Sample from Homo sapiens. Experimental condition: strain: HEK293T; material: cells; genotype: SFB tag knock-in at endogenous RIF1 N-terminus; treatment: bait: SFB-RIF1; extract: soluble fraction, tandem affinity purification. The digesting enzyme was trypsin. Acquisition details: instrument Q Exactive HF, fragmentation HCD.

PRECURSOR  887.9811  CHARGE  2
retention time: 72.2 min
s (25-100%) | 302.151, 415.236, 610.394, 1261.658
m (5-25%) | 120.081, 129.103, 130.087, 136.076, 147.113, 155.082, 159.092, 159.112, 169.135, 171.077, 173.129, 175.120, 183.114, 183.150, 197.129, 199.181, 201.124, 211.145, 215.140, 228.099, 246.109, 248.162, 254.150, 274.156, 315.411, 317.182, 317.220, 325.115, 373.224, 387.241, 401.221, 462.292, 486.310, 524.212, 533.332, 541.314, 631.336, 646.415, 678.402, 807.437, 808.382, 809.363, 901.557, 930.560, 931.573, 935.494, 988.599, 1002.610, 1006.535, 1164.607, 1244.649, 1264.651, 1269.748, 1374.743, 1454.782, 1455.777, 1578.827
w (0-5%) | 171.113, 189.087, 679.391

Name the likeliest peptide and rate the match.
VPGFLPGTAQEYGGIIR
Estimated probability: 99%
Runners-up: none

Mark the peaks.
1261.658 = y12, 302.151 = internal-PGF, 415.236 = internal-PGFL, 120.081 = imm. F, 373.224 = a4, 175.120 = y1, 401.221 = b4, 631.336 = y12++, 136.076 = imm. Y, 678.402 = y6, 197.129 = b2, 1374.743 = y13, 1164.607 = y11, 254.150 = b3, 935.494 = y8, 169.135 = a2, 1006.535 = y9, 807.437 = y7, 1578.827 = y15